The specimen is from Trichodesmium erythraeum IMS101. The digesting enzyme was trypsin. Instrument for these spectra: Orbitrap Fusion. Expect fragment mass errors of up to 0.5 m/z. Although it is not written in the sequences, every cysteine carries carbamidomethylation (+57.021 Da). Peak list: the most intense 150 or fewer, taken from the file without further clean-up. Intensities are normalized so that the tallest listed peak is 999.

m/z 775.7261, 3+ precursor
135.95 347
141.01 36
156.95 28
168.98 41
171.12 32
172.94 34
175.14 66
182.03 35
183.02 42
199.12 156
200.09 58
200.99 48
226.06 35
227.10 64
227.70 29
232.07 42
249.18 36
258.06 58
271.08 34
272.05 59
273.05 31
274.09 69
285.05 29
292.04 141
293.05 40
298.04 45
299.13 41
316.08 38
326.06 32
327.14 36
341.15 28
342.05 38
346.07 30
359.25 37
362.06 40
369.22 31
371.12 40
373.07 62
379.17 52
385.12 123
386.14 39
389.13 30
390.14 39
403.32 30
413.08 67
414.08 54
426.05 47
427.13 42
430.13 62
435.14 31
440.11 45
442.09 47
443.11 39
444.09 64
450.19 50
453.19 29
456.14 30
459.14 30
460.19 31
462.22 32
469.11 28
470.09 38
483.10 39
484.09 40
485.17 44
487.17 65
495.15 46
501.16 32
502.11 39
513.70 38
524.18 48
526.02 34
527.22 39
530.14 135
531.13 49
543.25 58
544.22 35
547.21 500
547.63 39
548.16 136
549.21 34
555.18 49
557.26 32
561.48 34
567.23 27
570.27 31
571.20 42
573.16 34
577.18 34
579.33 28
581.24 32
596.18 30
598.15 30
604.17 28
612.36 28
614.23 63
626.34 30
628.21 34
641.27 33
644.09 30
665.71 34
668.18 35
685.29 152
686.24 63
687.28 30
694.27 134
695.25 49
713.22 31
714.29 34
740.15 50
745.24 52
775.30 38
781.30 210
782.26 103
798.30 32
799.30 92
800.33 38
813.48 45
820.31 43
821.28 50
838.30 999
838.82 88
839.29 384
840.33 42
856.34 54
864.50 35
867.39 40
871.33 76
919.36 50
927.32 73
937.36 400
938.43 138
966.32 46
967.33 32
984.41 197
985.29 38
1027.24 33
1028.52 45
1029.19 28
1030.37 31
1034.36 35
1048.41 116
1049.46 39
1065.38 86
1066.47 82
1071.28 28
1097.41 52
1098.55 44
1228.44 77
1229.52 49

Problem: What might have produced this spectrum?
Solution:
- LIAEAWDAGGLYQVGSFPAFGR | 0.99

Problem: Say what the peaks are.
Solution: y8 838.30, y5 547.21, y9 937.36, imm. Y 135.95, y7 781.30, b10 984.41, a2 199.12, y5-NH3 530.14, y6 694.27, y10-NH3 1048.41, y7 M+1 782.26, b7 799.30, y10 1065.38, y11 1228.44, b9 927.32, b2 227.10, y3 379.17, y4 450.19, y5-NH3 M+1 531.13, y6 M+1 695.25, y11 M+1 1229.52, b3 298.04, y2 232.07, y10-NH3 M+1 1049.46, b10 M+1 985.29, b7 M+1 800.33